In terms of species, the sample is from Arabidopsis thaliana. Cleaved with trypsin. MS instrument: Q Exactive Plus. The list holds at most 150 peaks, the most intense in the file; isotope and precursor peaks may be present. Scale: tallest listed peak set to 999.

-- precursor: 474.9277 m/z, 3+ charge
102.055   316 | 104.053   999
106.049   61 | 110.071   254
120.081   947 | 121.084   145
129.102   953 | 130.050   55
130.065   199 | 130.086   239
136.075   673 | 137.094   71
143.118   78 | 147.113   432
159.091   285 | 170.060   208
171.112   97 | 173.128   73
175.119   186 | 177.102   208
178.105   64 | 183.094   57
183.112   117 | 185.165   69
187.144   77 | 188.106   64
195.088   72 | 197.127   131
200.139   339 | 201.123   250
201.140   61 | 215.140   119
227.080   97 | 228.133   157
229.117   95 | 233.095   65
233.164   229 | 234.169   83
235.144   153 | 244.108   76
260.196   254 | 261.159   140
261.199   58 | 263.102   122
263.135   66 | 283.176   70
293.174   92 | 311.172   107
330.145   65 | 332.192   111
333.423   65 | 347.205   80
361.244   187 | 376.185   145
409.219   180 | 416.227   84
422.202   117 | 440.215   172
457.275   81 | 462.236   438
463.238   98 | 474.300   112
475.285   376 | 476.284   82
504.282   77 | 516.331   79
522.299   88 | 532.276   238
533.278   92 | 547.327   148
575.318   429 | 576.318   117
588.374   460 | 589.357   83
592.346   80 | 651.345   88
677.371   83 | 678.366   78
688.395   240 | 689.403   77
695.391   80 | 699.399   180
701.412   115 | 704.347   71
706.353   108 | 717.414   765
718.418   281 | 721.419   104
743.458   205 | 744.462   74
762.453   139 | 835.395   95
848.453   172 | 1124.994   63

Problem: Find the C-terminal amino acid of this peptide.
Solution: K = lysine.

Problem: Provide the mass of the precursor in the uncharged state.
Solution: Mass (neutral) 1421.761 Da, computed as (m/z − 1.00728) × 3.

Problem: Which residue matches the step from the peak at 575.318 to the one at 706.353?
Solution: The gap is 131.035, which matches methionine (M), residue mass 131.040.

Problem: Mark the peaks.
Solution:
147.113: y1
260.196: y2
361.244: y3
588.374: y5
717.414: y6
848.453: y7
200.139: b2
347.205: b3
462.236: b4
575.318: b5
706.353: b6
835.395: b7
129.102: y1-H2O
130.086: y1-NH3
457.275: y4-H2O
699.399: y6-H2O
183.112: b2-NH3
547.327: a5
678.366: a6
187.144: int(TI-CO)
197.127: int(TI-H2O)
201.123: int(DI-CO)
215.140: int(TI)
228.133: int(LN)
229.117: int(DI)
263.102: int(FD)
376.185: int(FDI)
504.282: int(KFDI)
102.055: E immonium
104.053: M immonium
120.081: F immonium
121.084: F immonium iso1
201.140: b2 iso1
261.199: y2 iso1
463.238: b4 iso1
576.318: b5 iso1
718.418: y6 iso1

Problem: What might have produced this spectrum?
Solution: AKFDIMELNTIK
ID confidence: 0.99

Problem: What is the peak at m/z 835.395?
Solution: The identity of the m/z 835.395 peak is b7: the first 7 residues (AKFDIME), charge 1+.

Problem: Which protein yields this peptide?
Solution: Serine aminopeptidase S33 domain-containing protein (Q9LUH4), residues 205 to 216; number of other genes with the same peptide: 3.

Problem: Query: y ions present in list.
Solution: y1, y2, y3, y5, y6 and y7.

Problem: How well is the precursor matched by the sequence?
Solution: The theoretical m/z is 474.9269, which gives an error of +1.7 ppm.